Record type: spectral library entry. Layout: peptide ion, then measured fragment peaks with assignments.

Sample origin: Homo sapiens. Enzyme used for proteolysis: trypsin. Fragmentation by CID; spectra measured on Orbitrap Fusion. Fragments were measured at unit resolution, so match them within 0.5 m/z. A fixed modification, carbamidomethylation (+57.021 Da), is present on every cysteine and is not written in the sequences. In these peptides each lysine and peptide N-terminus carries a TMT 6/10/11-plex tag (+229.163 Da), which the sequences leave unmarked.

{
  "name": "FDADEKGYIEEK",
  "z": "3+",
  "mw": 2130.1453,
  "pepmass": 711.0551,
  "moz": [230.24, 376.28, 492.31, 505.54, 582.86, 611.36, 634.69, 647.46, 654.03, 657.21, 657.98, 658.96, 663.01, 675.62, 678.63, 680.41, 684.47, 689.79, 692.99, 694.49, 695.41, 696.17, 697.03, 699.37, 701.58, 702.50, 718.41, 727.59, 747.31, 749.52, 807.16, 813.54, 820.70, 878.27, 951.01, 951.71, 967.42, 978.21, 986.60, 987.76],
  "relInt": [86, 118, 206, 134, 82, 98, 189, 73, 69, 98, 74, 141, 277, 199, 804, 85, 314, 522, 334, 103, 93, 114, 166, 311, 75, 177, 78, 529, 99, 131, 97, 106, 416, 280, 103, 104, 99, 192, 390, 1000],
  "label": ["", "y1", "b2", "y2", "b6^2", "b7^2", "y3", "", "y7-H2O^2", "", "", "", "y7^2", "", "b4", "", "", "", "b8^2", "", "", "", "", "", "", "", "y8-H2O^2", "y8^2", "", "b9^2", "", "", "y10^2", "y11^2", "", "", "", "", "", ""]
}
Assignment confidence: 99%